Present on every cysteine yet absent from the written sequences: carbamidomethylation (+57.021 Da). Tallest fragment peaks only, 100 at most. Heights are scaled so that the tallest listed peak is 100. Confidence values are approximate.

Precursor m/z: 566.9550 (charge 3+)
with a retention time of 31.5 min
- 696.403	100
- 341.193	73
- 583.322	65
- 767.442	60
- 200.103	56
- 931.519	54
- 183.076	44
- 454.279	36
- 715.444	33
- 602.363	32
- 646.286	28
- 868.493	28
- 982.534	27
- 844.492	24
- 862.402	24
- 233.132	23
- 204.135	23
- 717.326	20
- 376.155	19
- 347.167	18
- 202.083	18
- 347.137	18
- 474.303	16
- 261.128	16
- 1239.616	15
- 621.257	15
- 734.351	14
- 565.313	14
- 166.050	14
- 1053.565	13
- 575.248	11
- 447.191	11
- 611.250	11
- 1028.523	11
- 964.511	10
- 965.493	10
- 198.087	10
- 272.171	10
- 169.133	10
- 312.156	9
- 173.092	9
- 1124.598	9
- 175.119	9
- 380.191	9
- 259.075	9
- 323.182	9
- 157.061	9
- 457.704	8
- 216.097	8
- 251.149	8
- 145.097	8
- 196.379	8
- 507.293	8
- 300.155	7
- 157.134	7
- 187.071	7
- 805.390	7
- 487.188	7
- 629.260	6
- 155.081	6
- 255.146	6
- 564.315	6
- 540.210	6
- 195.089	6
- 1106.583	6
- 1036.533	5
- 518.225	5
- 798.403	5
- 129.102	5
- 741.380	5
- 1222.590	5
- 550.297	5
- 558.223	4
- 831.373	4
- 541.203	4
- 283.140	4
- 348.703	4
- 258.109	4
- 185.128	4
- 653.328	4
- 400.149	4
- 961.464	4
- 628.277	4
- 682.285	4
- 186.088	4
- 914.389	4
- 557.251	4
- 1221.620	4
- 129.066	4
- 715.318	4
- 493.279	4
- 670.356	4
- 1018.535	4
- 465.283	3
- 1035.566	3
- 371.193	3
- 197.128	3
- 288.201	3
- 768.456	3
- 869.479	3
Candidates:
1. AQM(+15.99)LDAANTAIEIHGK: confident, 99%
Mods: oxidation on M3
Molecular formula: C71H119N21O25S
Bonds covered: 13 of 15
Protein: eIF-2-alpha kinase activator GCN1 (SMACR_07644, A0A8S8ZWV6)
Location: 1268-1283
Organism: Sordaria macrospora
Precursor neutral mass: 1697.843 Da
Marked peaks:
129.102: y1-H2O
145.097: internal-TA-CO
155.081: internal-TA-H2O
157.134: internal-AI-CO
173.092: internal-TA
183.076: b2-NH3
185.128: internal-AI
186.088: internal-AN
187.071: internal-DA
195.089: internal-HG
198.087: internal-NT-H2O
200.103: b2
204.135: y2
216.097: internal-NT
233.132: internal-M(+15.99)L-CO
251.149: internal-IH
258.109: internal-DAA
261.128: internal-M(+15.99)L
283.140: b3-CH4SO
300.155: internal-LDA
323.182: y3-H2O
341.193: y3
347.137: b3
348.703: y6²⁺
371.193: internal-LDAA
376.155: internal-M(+15.99)LD
380.191: internal-EIH
447.191: internal-M(+15.99)LDA
454.279: y4
493.279: internal-IEIH
558.223: b5-NH3
565.313: y5-H2O
575.248: b5
583.322: y5
628.277: b6-H2O
629.260: b6-NH3
646.286: b6
653.328: b7-CH4SO
696.403: y6
717.326: b7
741.380: y14-H2O²⁺
767.442: y7
805.390: y15-H2O²⁺
831.373: b8
868.493: y8
914.389: b9-H2O
964.511: y9-H2O
965.493: y9-NH3
982.534: y9
1035.566: y10-H2O
1036.533: y10-NH3
1053.565: y10
1106.583: y11-H2O
1124.598: y11
1221.620: y12-H2O
1222.590: y12-NH3
1239.616: y12

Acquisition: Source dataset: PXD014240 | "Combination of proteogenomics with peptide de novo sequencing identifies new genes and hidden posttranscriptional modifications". Sample organism: Sordaria macrospora. Recorded for this sample: strain: R19027 (wild type); genotype: wild type; genome: PRJNA391581; material: mycelium; time: 7 days; medium: BMM liquid medium; method: trypsin digestion, pH 8. The protease here was trypsin.